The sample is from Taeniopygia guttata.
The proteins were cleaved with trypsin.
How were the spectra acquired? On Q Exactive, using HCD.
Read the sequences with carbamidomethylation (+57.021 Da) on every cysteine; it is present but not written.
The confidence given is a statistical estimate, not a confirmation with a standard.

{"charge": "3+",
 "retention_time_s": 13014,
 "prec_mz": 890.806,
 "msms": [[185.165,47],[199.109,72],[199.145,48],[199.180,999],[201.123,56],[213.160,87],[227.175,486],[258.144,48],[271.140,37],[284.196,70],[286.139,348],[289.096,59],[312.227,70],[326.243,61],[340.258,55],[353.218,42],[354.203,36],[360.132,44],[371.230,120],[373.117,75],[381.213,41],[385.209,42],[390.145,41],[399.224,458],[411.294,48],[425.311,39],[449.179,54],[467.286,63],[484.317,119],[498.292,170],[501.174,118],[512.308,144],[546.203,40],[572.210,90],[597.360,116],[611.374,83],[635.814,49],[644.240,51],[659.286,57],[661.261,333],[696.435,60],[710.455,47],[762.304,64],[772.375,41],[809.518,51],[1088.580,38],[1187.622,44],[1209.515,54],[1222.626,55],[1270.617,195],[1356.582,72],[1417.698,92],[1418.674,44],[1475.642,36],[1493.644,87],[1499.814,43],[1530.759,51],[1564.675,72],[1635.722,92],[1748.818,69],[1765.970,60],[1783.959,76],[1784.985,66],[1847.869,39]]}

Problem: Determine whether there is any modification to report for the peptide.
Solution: No, none to report.

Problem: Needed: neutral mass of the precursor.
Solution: 2669.396 Da, the result of (m/z minus 1.00728) times 3.

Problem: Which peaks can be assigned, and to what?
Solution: y4 = 449.179; y6 = 661.261; y7 = 762.304; y11 = 1209.515; y12 = 1356.582; y13 = 1493.644; y14 = 1564.675; y15 = 1635.722; y16 = 1748.818; y17 = 1847.869; y23++ = 1222.626; b2 = 227.175; b3 = 284.196; b4 = 399.224; b5 = 512.308; y3-H2O = 271.140; y5-H2O = 546.203; y6-NH3 = 644.240; y13-H2O = 1475.642; b4-H2O = 381.213; a2 = 199.180; a4 = 371.230; internal LV-CO = 185.165; internal TP = 199.109; internal VV = 199.145; internal LV = 213.160; internal LGD = 286.139; internal CQ = 289.096; internal LVV = 312.227; internal ILV = 326.243; internal CQA = 360.132; internal PDC = 373.117; internal LVVV = 411.294; internal ILVV = 425.311; internal PDCQ = 501.174; internal PDCQA = 572.210

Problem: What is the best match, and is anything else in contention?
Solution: LLGDILVVVLAAHFGKDFTPDCQAA
Match confidence: 0.98